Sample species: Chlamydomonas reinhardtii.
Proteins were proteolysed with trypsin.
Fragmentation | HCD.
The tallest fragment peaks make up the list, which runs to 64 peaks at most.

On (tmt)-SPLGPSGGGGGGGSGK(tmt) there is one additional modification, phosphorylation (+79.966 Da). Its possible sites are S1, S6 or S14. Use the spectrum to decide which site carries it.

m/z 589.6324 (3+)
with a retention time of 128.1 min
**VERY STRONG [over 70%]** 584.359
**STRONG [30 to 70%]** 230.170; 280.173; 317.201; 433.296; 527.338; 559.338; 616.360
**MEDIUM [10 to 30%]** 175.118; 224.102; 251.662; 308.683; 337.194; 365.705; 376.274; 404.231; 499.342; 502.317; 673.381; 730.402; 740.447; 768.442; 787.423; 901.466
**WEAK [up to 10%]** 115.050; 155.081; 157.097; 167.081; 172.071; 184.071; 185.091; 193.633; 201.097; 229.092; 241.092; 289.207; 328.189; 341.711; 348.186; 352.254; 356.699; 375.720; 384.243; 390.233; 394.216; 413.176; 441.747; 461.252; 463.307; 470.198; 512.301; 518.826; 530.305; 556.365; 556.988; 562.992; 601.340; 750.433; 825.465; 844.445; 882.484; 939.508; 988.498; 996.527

It is on S14, making the peptide (tmt)-SPLGPSGGGGGGGS(ph)GK(tmt). The ions b6 at 768.442, b7 at 825.465 and b8 at 882.484 fit S14 and not S6. What is seen for b1 at 317.201, b3 at 527.338 and b4 at 584.359 fits S14 and does not fit S1.

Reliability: 99%
Identified fragments:
115.050	internal-GG
155.081	internal-GP
157.097	internal-PS-CO
167.081	internal-PS-H2O
172.071	internal-GGG
185.091	internal-PS
229.092	internal-GGGG
230.170	cleaved tag
251.662	y3-H3PO4++
280.173	y4-H3PO4++
289.207	a1
308.683	y5-H3PO4++
317.201	b1
337.194	y6-H3PO4++
365.705	y7-H3PO4++
376.274	y1
394.216	y8-H3PO4++
413.176	internal-PSGGGG
433.296	y2
499.342	a3
502.317	y3-H3PO4
527.338	b3
556.365	a4
559.338	y4-H3PO4
584.359	b4
616.360	y5-H3PO4
673.381	y6-H3PO4
730.402	y7-H3PO4
740.447	a6
750.433	b6-H2O
768.442	b6
787.423	y8-H3PO4
825.465	b7
844.445	y9-H3PO4
882.484	b8
901.466	y10-H3PO4
939.508	b9
988.498	y11-H3PO4
996.527	b10